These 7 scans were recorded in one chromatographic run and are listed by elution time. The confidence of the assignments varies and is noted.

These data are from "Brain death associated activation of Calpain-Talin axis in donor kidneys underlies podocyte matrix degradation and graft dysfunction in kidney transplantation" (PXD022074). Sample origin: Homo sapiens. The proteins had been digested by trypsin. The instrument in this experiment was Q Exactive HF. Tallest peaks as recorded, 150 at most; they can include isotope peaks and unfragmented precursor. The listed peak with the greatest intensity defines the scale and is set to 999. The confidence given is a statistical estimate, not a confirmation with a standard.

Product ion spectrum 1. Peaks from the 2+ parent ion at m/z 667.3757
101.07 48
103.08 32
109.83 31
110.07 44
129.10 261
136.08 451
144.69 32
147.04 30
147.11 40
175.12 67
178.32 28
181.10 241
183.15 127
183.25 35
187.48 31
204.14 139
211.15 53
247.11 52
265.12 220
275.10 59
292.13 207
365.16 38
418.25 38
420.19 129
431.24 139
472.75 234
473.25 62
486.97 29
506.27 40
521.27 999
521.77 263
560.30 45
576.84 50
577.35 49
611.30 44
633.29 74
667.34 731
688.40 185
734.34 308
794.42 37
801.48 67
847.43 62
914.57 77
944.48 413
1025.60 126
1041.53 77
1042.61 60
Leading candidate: YQQLIKE(cam)NLK (moderate, 70%)
Peak annotations:
  101.07 immonium Q
  129.10 y1-H2O+
  136.08 immonium Y
  147.11 y1+
  275.10 b2-NH3+
  292.13 b2+
  420.19 b3+
  560.30 y4+
  576.84 y9-H2O++
  577.35 y9-H2O++ isotope
  688.40 y5+
  801.48 y6+
  914.57 y7+
  1025.60 y8-NH3+
  1042.61 y8+

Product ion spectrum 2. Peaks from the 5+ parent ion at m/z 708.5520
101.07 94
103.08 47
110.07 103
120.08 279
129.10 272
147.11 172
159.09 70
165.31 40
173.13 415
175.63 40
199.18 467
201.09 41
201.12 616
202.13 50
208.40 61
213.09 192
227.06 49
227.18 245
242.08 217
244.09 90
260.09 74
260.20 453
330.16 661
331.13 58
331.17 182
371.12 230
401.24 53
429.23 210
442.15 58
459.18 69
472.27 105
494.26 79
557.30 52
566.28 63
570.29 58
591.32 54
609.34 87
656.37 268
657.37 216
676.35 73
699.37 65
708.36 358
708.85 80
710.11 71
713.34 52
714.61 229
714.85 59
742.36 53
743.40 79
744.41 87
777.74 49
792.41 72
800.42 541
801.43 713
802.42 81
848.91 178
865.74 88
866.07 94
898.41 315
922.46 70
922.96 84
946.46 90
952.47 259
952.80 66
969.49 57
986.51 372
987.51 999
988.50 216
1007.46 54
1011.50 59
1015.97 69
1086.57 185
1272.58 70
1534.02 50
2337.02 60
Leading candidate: no confident match

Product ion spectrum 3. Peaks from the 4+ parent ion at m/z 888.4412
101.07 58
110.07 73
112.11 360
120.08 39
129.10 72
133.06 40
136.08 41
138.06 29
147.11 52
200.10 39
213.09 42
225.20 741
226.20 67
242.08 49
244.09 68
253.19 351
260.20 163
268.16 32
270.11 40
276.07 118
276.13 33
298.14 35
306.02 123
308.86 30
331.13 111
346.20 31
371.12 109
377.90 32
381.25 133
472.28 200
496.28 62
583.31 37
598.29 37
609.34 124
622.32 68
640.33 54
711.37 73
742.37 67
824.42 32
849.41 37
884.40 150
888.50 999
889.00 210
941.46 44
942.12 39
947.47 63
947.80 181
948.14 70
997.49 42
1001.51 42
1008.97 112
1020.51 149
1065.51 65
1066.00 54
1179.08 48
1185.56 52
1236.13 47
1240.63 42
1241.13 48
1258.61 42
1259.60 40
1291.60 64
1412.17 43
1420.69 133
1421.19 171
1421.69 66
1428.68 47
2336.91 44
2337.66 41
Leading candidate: (+26)-LLQDSGAPDGTLNIIHGQHEAVNFIC(cam)DHPDIK (high, 85%)
Protein: Methylmalonate-semialdehyde/malonate-semialdehyde dehydrogenase [acylating], mitochondrial (ALDH6A1, Q02252)
Peak annotations:
  101.07 immonium Q
  110.07 immonium H
  112.11 a1+
  120.08 immonium F
  129.10 y1-H2O+
  147.11 y1+
  213.09 int. PD
  225.20 a2+
  226.20 a2+ isotope
  244.09 int. QD
  253.19 b2+
  260.20 y2+
  270.11 int. PDG
  276.07 int. C(cam)D
  331.13 int. QDS
  381.25 b3+
  472.28 y4+
  496.28 b4+
  583.31 b5+
  609.34 y5+
  622.32 b6-H2O+
  640.33 b6+
  711.37 b7+
  884.40 y7+
  947.47 y25+++
  947.80 y25+++ isotope
  948.14 y25+++ 2nd isotope
  997.49 y8+
  1008.97 y17++
  1065.51 y18++
  1066.00 y18++ isotope
  1179.08 y20++
  1258.61 y10+
  1259.60 y10+ isotope
  1291.60 b13-NH3+
  1412.17 y25-NH3++
  1420.69 y25++
  1421.19 y25++ isotope
  1421.69 y25++ 2nd isotope
  1428.68 y12+

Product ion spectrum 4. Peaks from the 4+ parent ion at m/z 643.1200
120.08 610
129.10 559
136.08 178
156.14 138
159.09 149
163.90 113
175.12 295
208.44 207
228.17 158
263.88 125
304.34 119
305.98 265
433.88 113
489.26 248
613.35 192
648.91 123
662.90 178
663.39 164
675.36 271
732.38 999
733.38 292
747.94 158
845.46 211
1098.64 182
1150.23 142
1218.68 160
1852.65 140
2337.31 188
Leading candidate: KVPEKM(ox)VVIGAGVIGVELGSVWQR isolated at M+2 (high, 90%)
Protein: Dihydrolipoyl dehydrogenase, mitochondrial (DLD, P09622)
Peak annotations:
  159.09 immonium W
  175.12 y1+
  228.17 b2+
  489.26 y3+
  613.35 b12++
  675.36 y5+
  732.38 y6+
  733.38 y6+ isotope
  747.94 b15++
  845.46 y7+

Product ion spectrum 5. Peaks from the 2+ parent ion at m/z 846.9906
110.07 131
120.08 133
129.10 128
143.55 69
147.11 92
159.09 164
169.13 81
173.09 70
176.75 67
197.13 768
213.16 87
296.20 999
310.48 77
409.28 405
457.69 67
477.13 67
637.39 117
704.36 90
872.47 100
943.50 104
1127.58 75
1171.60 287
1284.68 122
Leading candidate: (+26)-LGVLIDLAHVSVATMK (high, 90%)
Protein: Dipeptidase 1 (DPEP1, P16444)
Peak annotations:
  110.07 immonium H
  129.10 y1-H2O+
  147.11 y1+
  169.13 a2+
  173.09 int. AT
  197.13 b2+
  213.16 int. VL
  296.20 b3+
  409.28 b4+
  637.39 b6+
  872.47 y8+
  943.50 y9+
  1171.60 y11+
  1284.68 y12+

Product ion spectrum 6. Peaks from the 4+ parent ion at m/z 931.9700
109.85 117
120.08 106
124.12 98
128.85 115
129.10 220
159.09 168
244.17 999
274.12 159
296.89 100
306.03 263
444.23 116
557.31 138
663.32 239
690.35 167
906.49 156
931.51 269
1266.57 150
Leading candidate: GIIC(cam)LISVFGTHHNPAVWPDPEVYDPFRFDPK isolated at M+1 (low, 55%) / GIIC(cam)LISVFGTHHN(deam)PAVWPDPEVYDPFRFDPK (very low, 5%)
Either deamidation, or the instrument picked a heavier isotope.
Peak annotations for the leading candidate:
  120.08 immonium F
  129.10 y1-H2O+
  159.09 immonium W
  244.17 y2+
  274.12 int. IC(cam)
  444.23 b4+
  557.31 b5+
  663.32 int. PFRFD
  906.49 y7+

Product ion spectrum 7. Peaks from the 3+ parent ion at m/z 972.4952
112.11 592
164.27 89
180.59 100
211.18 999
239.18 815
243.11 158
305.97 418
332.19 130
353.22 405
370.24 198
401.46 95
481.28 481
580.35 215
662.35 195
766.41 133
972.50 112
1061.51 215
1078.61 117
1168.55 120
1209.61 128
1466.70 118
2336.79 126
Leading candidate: (+26)-VLNQVADLLEQSLEEFAQAESKDQGK (low, 40%)
Peak annotations:
  211.18 a2+
  239.18 b2+
  243.11 int. NQ
  332.19 y3+
  353.22 b3+
  481.28 b4+
  580.35 b5+
  662.35 y6+
  766.41 b7+
  972.50 precursor+++
  1061.51 y10+
  1168.55 y21++
  1466.70 y13+